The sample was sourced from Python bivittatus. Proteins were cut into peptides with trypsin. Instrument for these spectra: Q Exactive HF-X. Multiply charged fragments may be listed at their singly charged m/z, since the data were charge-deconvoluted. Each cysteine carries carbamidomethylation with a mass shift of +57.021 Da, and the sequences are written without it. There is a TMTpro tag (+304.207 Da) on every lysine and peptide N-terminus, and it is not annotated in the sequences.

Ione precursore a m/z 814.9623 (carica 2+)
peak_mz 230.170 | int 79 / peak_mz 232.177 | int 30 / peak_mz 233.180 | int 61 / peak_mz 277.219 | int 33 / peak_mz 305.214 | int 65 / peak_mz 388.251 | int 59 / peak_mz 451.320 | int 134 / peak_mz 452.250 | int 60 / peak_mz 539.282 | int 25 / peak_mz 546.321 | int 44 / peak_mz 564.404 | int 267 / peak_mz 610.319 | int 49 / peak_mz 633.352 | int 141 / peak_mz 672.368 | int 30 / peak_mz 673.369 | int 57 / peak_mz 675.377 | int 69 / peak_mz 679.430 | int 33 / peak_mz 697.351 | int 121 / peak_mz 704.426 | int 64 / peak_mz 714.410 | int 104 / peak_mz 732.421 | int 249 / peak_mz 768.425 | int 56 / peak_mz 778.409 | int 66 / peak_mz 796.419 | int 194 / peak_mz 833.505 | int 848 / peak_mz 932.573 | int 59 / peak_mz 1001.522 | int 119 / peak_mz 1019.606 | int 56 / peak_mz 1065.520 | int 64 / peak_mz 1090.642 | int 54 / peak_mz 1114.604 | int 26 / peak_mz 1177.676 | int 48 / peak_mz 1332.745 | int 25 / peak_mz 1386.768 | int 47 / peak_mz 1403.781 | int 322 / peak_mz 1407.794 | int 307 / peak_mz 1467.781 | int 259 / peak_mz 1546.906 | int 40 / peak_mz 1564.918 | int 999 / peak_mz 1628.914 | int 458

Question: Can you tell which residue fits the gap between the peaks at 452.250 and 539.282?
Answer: The distance between the peaks is 87.032, which fits the residue mass of serine (S), 87.032.

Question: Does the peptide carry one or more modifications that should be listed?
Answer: Yes. The peptide carries the following: oxidation on M1.

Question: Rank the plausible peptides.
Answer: M[Oxidation]SASVPGDLK
Match probability: 0.99
Other possibilities: none

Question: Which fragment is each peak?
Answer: 305.21 is whole tag, 451.32 is y1, 452.25 is b1, 539.28 is b2, 546.32 is b3-CH4SO, 564.40 is y2, 610.32 is b3, 633.35 is b4-CH4SO, 679.43 is y3, 697.35 is b4, 732.42 is b5-CH4SO, 768.43 is a5, 778.41 is b5-H2O, 796.42 is b5, 833.51 is y5, 932.57 is y6, 1001.52 is b8-CH4SO, 1019.61 is y7, 1065.52 is b8, 1090.64 is y8, 1114.60 is b9-CH4SO, 1177.68 is y9, 1628.91 is parent

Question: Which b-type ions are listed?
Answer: b1, b2, b3, b4, b5 and b8.

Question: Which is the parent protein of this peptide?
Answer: Apolipoprotein B-100 (APOB, A0A9F3QUS3), residues 1170 to 1179.

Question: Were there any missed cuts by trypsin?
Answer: No site was missed.